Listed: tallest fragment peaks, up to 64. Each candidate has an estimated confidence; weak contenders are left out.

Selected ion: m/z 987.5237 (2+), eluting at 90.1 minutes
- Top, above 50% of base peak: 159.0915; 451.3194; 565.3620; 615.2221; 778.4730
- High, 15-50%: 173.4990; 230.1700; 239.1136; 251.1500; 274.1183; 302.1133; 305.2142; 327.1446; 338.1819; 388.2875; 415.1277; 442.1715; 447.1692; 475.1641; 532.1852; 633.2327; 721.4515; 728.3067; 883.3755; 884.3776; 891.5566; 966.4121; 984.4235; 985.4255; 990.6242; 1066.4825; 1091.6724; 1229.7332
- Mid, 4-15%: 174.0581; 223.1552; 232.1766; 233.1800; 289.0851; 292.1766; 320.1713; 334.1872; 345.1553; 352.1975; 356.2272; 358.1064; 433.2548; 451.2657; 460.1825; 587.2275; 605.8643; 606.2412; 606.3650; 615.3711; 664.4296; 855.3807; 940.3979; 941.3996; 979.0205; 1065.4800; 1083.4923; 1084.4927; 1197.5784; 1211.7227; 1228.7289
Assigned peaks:
mz,ion
451.32,y1 +K[TMTpro]
565.36,y2 +N
664.43,y3 +V
721.45,y4 +G
778.47,y5 +G
891.56,y6 +I
990.62,y7 +V
1091.67,y8 +T
1228.73,y9 +H
174.06,b1 +[Acetyl]-M
289.09,b2 +D
475.16,b3 +W
532.19,b4 +G
633.23,b5 +T
883.38,b7 +LH
984.42,b8 +T
1083.49,b9 +V
605.86,y9-H2O^2
615.22,b5-H2O
728.31,b6-H2O
966.41,b8-H2O
1065.48,b9-H2O
447.17,a3
855.38,a7
223.16,int. LH-CO
239.11,int. HT
251.15,int. LH
274.12,int. DW-CO
302.11,int. DW
320.17,int. HTV-H2O
327.14,int. WGT-H2O
334.19,int. TLH-H2O
338.18,int. HTV
345.16,int. WGT
352.20,int. TLH
451.27,int. LHTV
460.18,int. DWGT
159.09,immonium W
305.21,intact tag
606.37,y9-H2O^2+i
884.38,b7+i
1084.49,b9+i
Peptide matches:
- [Acetyl]-MDWGTLHTVIGGVNK[TMTpro], 99%
Modified residues: acetylation on the N-terminus and a TMTpro tag on K15
Formula: C82[13C]7H141N21[15N]2O25S
Theoretical neutral mass: 1973.0365 Da
Matched intensity: 78%
Backbone bonds with an ion: 14 of 14
Protein: Gap junction protein (Gjb6, A6KHB2)
Location: 1-15
Taxon: Rattus norvegicus
Neutral mass: 1973.033 Da
Residues the ladder does not order: none

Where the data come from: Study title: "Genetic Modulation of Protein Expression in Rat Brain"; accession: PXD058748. This sample is of Rattus norvegicus origin. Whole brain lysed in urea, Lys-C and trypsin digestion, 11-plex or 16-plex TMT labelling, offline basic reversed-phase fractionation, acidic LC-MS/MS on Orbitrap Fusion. The sample: material: whole brain. Proteins were digested with trypsin. Measured on Orbitrap Fusion (HCD).